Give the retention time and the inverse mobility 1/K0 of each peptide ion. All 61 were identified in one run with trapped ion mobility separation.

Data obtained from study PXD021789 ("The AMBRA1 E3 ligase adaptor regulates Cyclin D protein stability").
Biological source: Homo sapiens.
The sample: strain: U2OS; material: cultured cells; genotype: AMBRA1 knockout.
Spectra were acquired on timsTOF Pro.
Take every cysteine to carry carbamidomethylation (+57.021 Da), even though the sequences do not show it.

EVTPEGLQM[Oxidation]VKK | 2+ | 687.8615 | 10.0 min | 0.981
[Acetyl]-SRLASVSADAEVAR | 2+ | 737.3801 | 16.2 min | 1.044
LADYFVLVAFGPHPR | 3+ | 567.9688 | 31.0 min | 0.893
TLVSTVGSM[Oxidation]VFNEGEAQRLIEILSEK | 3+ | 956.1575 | 37.3 min | 1.059
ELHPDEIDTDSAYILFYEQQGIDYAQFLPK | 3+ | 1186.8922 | 37.1 min | 1.131
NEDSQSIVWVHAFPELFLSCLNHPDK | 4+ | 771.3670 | 35.8 min | 1.005
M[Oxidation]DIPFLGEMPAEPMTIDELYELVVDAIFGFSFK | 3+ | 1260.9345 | 47.3 min | 1.247
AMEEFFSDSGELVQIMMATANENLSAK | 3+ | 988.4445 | 42.0 min | 1.194
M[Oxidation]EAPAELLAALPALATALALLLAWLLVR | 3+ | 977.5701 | 47.8 min | 1.099
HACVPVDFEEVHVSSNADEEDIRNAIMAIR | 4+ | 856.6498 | 28.0 min | 1.097
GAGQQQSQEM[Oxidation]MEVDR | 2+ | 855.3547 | 6.6 min | 1.034
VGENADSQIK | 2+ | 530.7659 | 1.1 min | 0.867
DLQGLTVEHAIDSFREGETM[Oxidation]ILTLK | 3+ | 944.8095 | 34.0 min | 1.086
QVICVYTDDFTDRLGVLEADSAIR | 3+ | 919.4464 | 30.1 min | 1.003
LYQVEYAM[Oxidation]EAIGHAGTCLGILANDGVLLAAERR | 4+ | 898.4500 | 35.1 min | 1.143
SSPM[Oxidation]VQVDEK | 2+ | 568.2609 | 5.8 min | 0.874
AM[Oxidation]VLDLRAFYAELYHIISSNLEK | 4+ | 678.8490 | 44.2 min | 0.966
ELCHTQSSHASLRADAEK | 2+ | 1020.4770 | 1.0 min | 1.208
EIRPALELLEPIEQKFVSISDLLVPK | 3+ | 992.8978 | 43.5 min | 1.082
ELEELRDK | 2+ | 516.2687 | 5.9 min | 0.862
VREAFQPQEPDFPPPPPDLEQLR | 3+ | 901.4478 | 25.5 min | 0.972
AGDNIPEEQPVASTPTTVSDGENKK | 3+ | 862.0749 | 13.5 min | 0.982
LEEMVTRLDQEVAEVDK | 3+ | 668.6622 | 23.0 min | 0.871
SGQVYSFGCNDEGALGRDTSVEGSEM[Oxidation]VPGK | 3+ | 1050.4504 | 18.9 min | 1.029
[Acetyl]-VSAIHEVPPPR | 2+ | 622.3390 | 20.1 min | 0.945
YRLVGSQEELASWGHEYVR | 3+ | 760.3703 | 21.1 min | 1.040
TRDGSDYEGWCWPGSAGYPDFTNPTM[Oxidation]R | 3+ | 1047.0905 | 25.9 min | 1.034
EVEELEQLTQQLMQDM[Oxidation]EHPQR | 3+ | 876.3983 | 29.6 min | 1.067
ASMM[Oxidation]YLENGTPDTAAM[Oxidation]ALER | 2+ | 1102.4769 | 20.2 min | 1.251
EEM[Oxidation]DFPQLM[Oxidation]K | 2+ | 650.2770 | 14.5 min | 0.945
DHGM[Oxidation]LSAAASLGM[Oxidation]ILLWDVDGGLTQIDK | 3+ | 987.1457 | 41.6 min | 1.057
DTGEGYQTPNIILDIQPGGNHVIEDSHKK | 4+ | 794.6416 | 22.5 min | 1.004
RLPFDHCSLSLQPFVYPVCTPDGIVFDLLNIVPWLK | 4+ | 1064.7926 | 47.0 min | 1.006
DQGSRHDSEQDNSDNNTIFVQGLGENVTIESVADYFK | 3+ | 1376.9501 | 33.3 min | 1.177
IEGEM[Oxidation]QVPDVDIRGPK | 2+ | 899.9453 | 16.0 min | 1.167
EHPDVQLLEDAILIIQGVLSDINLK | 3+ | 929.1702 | 47.3 min | 1.019
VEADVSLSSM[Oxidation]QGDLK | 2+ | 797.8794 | 14.5 min | 1.037
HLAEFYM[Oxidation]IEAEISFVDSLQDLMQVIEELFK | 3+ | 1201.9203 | 47.3 min | 1.163
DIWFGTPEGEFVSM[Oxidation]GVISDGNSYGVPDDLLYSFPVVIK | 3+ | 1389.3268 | 43.1 min | 1.224
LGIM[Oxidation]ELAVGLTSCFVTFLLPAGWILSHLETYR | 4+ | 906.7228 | 47.1 min | 1.150
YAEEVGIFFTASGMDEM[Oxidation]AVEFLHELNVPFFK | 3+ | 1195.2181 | 46.4 min | 1.166
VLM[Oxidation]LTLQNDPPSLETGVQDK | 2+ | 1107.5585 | 23.9 min | 1.235
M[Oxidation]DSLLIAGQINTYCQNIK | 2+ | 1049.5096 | 24.0 min | 1.238
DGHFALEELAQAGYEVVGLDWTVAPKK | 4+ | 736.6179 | 37.4 min | 0.970
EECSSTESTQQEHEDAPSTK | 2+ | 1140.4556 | 1.0 min | 1.201
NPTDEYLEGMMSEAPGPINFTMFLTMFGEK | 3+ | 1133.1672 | 46.4 min | 1.144
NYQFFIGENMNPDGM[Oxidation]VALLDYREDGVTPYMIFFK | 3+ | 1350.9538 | 40.6 min | 1.220
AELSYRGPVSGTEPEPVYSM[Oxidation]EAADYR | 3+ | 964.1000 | 19.3 min | 1.000
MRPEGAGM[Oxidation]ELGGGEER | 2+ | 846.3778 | 16.5 min | 1.068
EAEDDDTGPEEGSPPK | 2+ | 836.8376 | 5.3 min | 1.017
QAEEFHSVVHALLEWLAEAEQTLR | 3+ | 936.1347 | 46.9 min | 1.066
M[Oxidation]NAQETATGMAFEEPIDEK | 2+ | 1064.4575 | 18.8 min | 1.191
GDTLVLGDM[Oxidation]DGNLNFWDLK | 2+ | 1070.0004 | 31.4 min | 1.222
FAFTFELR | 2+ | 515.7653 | 27.0 min | 0.854
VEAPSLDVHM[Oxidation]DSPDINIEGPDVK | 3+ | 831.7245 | 21.6 min | 0.955
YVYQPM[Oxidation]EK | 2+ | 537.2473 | 7.1 min | 0.879
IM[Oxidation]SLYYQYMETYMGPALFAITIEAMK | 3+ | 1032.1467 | 46.1 min | 1.232
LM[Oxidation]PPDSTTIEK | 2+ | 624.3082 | 11.8 min | 0.932
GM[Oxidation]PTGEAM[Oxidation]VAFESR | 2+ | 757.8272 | 13.3 min | 0.986
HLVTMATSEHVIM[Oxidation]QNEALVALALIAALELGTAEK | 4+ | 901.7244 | 46.8 min | 1.169
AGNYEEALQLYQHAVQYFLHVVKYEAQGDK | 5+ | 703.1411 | 41.7 min | 0.911